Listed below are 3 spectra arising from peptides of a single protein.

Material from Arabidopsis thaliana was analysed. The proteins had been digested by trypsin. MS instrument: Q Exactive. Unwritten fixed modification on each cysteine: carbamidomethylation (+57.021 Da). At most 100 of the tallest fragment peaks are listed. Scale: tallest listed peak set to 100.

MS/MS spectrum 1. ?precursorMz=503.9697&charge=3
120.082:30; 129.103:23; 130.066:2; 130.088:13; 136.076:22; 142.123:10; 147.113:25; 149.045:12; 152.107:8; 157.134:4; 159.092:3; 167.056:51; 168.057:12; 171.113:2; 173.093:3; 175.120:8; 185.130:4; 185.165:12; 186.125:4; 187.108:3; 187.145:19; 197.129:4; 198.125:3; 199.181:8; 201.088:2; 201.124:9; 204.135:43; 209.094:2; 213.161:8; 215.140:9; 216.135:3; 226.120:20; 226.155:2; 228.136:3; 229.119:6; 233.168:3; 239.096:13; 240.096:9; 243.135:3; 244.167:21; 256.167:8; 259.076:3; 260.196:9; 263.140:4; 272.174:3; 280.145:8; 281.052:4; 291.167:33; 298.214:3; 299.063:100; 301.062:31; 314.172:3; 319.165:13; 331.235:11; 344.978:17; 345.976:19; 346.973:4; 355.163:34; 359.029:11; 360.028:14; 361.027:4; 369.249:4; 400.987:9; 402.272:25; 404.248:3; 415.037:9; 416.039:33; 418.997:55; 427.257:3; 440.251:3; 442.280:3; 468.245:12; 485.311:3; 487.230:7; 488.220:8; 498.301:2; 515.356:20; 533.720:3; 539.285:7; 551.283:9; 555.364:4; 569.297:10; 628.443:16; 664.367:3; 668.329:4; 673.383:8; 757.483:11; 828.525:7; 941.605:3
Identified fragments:
  402.272 y(4)
  147.113 y(1)
  129.103 y(1)-18
  515.356 y(5)
  187.145 a(2)
  628.443 y(6)
  130.088 y(1)-17
  757.483 y(7)
  331.235 y(3)
  569.297 b(5)
  215.140 b(2)
  260.196 y(2)
  551.283 b(5)-18
  828.525 y(8)
  197.129 b(2)-18
  664.367 b(6)-18
  440.251 b(4)
  941.605 y(9)
Assignment: LTPQELAELIAAIK (very high)

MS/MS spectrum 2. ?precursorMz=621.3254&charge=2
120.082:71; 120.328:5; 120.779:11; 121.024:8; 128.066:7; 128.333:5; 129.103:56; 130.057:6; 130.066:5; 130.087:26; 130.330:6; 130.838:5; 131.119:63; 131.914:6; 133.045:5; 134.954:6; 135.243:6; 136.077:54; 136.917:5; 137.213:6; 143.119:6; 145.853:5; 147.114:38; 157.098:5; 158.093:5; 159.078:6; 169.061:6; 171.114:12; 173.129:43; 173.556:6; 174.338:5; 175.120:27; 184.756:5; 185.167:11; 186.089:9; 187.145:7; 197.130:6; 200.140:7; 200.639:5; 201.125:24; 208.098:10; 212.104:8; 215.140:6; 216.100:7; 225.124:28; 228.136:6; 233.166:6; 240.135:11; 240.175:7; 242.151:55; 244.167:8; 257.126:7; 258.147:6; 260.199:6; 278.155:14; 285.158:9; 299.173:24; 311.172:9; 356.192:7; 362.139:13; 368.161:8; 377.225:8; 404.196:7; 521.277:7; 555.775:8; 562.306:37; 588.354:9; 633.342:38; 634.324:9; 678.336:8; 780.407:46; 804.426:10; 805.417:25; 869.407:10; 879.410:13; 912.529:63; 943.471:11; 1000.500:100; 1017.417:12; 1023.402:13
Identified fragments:
  1000.500 y(9)
  120.082 immonium F
  129.103 y(1)-18
  242.151 b(2)
  136.077 immonium Y
  780.407 y(7)
  147.114 y(1)
  633.342 y(6)
  562.306 y(5)
  225.124 b(2)-17
  130.087 y(1)-17
  299.173 b(3)
  278.155 y(2)
  943.471 y(8)
  186.089 int QG
  285.158 int GQV
  368.161 int GYF
  377.225 y(3)
  257.126 int AGQ
  404.196 int FAGQ
  356.192 int AGQV
  200.140 int QV-28
  228.136 int QV
  158.093 int QG-28
Assignment: LQGYFAGQVMK (very high)

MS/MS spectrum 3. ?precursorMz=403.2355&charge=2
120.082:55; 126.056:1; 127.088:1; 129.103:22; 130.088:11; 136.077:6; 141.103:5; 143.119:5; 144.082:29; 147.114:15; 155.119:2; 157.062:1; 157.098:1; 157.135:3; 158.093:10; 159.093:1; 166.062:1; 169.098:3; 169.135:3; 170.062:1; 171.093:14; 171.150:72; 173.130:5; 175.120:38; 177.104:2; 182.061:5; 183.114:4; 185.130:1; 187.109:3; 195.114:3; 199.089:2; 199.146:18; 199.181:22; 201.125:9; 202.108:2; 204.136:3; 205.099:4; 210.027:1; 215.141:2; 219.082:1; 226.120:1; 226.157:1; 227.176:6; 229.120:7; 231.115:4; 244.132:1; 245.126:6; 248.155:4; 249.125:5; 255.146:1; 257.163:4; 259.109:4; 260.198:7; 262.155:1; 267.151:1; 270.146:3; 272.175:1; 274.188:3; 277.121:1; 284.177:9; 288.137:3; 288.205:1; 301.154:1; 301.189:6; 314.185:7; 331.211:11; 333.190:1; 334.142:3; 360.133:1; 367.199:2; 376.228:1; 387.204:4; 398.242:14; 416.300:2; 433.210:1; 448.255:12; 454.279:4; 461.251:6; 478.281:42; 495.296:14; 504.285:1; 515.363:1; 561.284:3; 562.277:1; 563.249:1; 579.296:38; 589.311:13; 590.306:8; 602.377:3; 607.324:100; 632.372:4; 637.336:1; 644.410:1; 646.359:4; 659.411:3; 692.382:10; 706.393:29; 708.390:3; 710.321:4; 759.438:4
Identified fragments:
  607.324 y(5)
  171.150 a(2)
  120.082 immonium F
  478.281 y(4)
  175.120 y(1)
  706.393 y(6)
  129.103 int GV-28
  199.146 b(2)
  589.311 y(5)-18
  331.211 y(3)
  158.093 y(1)-17
  201.125 int VE-28
  314.185 y(3)-17
  229.120 int VE
  461.251 y(4)-17
  249.125 int EF-28
  205.099 int FG
  259.109 int EF-18
  257.163 y(2)-17
  334.142 int EFG
  274.188 y(2)
  177.104 int FG-28
  157.098 int GV
  433.210 int VEFG
  277.121 int EF
Assignment: VVEFGVR (very high)

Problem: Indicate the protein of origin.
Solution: Glutamyl-tRNA(Gln) amidotransferase subunit B, chloroplastic/mitochondrial (GATB, Q9FV81).

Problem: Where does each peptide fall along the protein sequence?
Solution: VVEFGVR (122-128), LTPQELAELIAAIK (438-451), LQGYFAGQVMK (517-527).

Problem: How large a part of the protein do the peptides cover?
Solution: Residue count: 32 covered of 550 total (6%).